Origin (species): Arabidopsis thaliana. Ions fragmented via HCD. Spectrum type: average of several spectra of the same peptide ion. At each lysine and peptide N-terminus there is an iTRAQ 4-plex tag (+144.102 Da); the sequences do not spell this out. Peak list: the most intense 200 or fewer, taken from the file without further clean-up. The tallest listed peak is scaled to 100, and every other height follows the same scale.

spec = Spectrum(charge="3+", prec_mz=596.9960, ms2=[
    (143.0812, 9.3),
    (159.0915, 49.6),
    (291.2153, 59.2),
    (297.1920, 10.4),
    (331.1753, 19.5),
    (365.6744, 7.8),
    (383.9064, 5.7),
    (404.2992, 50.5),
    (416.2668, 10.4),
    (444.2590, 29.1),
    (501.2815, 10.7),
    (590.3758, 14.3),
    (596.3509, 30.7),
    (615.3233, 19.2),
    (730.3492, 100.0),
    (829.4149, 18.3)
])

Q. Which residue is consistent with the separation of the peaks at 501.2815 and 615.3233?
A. A gap of 114.0418 fits asparagine (N), residue mass 114.0429.

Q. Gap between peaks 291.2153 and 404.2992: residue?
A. Measured gap 113.0839 versus residue mass 113.0841: a match to leucine or isoleucine (L/I).

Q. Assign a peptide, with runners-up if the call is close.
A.
#1 DALGNDVVAAEWLK, 0.99

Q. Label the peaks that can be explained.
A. 143.08 internal-AA; 159.09 imm W; 291.22 y(1); 331.18 b(2); 404.30 y(2); 416.27 a(3); 444.26 b(3); 501.28 b(4); 590.38 y(3); 615.32 b(5); 730.35 b(6); 829.41 b(7)

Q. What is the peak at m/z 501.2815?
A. The peak at m/z 501.2815 is assigned to b(4), which represents the first 4 residues (DALG), charge 1+.

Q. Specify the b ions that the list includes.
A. b2, b3, b4, b5, b6 and b7.